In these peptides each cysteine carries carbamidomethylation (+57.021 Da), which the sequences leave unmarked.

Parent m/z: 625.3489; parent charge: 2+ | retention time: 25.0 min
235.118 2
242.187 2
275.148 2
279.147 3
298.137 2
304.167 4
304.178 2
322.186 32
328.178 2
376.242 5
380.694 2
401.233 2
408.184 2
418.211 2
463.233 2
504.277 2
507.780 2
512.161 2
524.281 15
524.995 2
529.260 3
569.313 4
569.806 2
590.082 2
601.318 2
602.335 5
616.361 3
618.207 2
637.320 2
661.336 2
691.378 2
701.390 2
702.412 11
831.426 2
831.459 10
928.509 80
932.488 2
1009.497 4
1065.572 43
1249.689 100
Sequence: ALHPEVVETVR (0.99)
Modified residues: none | Precursor error: +0.5 ppm | Explained intensity: 81% | Bonds covered: 5 of 10
Peaks accounted for: 504.277 y4+, 702.412 y6+, 831.459 y7+, 928.509 y8+, 1065.572 y9+, 322.186 b3+, 524.281 y9-H2O++, 304.178 b3-H2O+, 401.233 b4-H2O+, 1249.689 parent+, 235.118 int. HP, 463.233 int. HPEV

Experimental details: The sample analysed here came from Caulobacter vibrioides NA1000. Sample details: strain: NA1000; material: whole cells. enzyme=trypsin. Instrument: timsTOF Pro.